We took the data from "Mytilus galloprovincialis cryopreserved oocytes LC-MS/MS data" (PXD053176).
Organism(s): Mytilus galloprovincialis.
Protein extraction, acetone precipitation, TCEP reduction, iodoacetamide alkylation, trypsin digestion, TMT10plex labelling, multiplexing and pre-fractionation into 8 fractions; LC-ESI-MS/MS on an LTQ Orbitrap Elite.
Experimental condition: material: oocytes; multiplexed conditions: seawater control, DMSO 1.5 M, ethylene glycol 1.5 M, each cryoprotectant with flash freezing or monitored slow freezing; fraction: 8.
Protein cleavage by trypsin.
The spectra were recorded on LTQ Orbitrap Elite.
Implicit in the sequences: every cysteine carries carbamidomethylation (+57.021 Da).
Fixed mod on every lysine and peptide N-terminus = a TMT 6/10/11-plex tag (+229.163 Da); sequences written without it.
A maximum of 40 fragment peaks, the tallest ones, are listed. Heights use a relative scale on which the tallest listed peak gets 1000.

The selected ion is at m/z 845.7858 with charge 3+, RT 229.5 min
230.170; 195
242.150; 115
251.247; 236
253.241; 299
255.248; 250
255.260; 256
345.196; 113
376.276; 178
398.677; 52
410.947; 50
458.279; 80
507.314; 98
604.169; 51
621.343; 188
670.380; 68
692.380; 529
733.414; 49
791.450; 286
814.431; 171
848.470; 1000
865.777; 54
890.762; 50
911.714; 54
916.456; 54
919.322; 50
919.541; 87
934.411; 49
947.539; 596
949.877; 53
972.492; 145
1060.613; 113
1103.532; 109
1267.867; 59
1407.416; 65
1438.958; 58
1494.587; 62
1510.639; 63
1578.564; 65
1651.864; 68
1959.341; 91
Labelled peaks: [(376.276, "y(1)+ +K"), (507.314, "y(2)+ +M"), (670.380, "y(3)+ +Y"), (814.431, "y(5)+ +GS"), (972.492, "y(7)+ +GT"), (1103.532, "y(8)+ +M"), (345.196, "b(1)+ +D"), (458.279, "b(2)+ +L"), (621.343, "b(3)+ +Y"), (692.380, "b(4)+ +A"), (791.450, "b(5)+ +V"), (848.470, "b(6)+ +G"), (947.539, "b(7)+ +V"), (1060.613, "b(8)+ +L"), (919.541, "a(7)+"), (242.150, "LQ internal"), (230.170, "tag ion")]
Ranked matches:
1. DLYAVGVLQMIMGTGSYMK	very high, 99%
Elemental formula: C108[13C]8H189N23[15N]2O31S3; Theoretical neutral mass: 2534.3353 Da; Error: +0.1 ppm; Matched intensity: 66%; Cleavages seen: 14 of 18; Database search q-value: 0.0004; Protein match: Ubiquinol-cytochrome c reductase core subunit 2 (MGAL_10B022994, A0A8B6BL03); Taxon: Mytilus galloprovincialis; Observed mass: 2534.336 Da; Residues whose order the peaks leave open: Q9-I11, G13-T14, G15-S16